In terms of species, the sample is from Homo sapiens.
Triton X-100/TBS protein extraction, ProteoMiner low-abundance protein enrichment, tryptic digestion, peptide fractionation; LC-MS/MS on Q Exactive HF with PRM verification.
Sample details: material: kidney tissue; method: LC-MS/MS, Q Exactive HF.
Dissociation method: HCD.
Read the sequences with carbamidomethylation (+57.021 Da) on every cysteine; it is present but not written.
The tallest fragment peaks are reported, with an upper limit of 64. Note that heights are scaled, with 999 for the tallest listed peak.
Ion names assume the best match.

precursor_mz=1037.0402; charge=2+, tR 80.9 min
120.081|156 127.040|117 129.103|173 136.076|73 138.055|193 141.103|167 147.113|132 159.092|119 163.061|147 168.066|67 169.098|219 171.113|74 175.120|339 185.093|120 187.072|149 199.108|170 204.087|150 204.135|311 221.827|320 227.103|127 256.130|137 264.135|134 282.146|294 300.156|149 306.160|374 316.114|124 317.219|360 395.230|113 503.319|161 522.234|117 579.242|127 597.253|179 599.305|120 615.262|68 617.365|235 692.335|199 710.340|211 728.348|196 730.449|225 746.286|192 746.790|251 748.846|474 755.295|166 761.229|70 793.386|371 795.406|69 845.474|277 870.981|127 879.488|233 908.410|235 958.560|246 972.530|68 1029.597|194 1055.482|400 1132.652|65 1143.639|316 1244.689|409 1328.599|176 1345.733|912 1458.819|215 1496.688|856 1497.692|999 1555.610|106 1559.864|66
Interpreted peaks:
129.103 → y1-H2O
147.113 → y1
187.072 → b2
204.135 → y2
282.146 → PTT-H2O internal
300.156 → PTT internal
316.114 → b3
317.219 → y3
503.319 → y5
597.253 → b6-H2O
615.262 → b6
617.365 → y6
710.340 → b7-H2O
728.348 → b7
730.449 → y7
845.474 → y8
870.981 → y17-NH3 2+
879.488 → y17 2+
958.560 → y9
1029.597 → y10
1143.639 → y11
1244.689 → y12
1345.733 → y13
1458.819 → y14
1559.864 → y15
Putative IDs:
1) ADEPTTLTTNALDLNSVLGK: firm
Modified residues: none; Elemental formula: C88H149N23O34; Monoisotopic mass: 2072.0637 Da; Precursor mass error: +1.0 ppm; Cleavages seen: 16 of 19; Taxon: Homo sapiens; Observed mass: 2072.066 Da; Order taken from the database: A1-D2, P4-T5, S16-V17